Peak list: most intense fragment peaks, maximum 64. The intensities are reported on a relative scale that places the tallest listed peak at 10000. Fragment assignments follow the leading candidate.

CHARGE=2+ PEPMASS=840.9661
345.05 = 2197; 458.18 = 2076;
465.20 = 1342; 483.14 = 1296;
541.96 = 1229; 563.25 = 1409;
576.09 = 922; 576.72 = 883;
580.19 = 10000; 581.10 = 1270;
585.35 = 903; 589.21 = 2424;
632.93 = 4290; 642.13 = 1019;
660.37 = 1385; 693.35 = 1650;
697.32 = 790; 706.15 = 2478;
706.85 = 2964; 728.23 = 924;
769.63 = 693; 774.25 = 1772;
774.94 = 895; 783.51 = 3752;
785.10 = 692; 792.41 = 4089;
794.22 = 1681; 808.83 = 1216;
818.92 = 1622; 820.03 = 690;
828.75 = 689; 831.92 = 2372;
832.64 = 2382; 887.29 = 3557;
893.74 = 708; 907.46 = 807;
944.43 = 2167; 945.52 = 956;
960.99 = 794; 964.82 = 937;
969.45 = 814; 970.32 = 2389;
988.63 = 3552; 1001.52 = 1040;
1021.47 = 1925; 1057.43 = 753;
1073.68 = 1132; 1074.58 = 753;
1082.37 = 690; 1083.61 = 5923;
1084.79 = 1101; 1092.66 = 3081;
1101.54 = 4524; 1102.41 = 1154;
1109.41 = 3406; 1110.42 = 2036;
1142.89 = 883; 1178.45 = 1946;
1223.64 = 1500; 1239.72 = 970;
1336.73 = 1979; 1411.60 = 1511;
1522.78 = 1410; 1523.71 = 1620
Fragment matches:
483.14  y5
580.19  y6
693.35  y7
794.22  y8
907.46  y9
1021.47  y10
1092.66  y11
1223.64  y12
1336.73  y13
345.05  b1
458.18  b2
589.21  b3
660.37  b4
774.25  b5
887.29  b6
1101.54  b8
783.51  b13++
465.20  y5-H2O
563.25  y6-NH3
970.32  b7-H2O
831.92  prec-H2O++
581.10  y6 iso1
1102.41  b8 iso1
Peptide: (tmt)-DLMANLTLPPGGRP
Posterior probability: 0.99
Modified residues: a TMT 6/10/11-plex tag on the N-terminus | Formula: C71[13C]4H126N19[15N]O21S | Precursor error: -3.3 ppm | Explained intensity: 46% | Protein match: Mediator of RNA polymerase II transcription subunit 14 (MED14, O60244) | Location: 1441-1454 | Species: Homo sapiens | Stretches of unproven order: P10-R13

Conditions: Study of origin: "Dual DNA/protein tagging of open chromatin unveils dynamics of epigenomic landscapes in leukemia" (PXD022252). The specimen is from Homo sapiens. The study introduces iDAPT, a combined transposase/peroxidase method that tags DNA and proteins at accessible chromatin, and uses iDAPT-MS to identify proteins bound to open chromatin. It was applied to human leukemia cell lines, including granulocytic differentiation of acute promyelocytic leukemia cells. Conditions are multiplexed by TMT labelling within each run. Proteins were cut into peptides with trypsin. Run on LTQ Orbitrap, fragmented with CID. The fragment scans are low resolution (about ±0.5 m/z).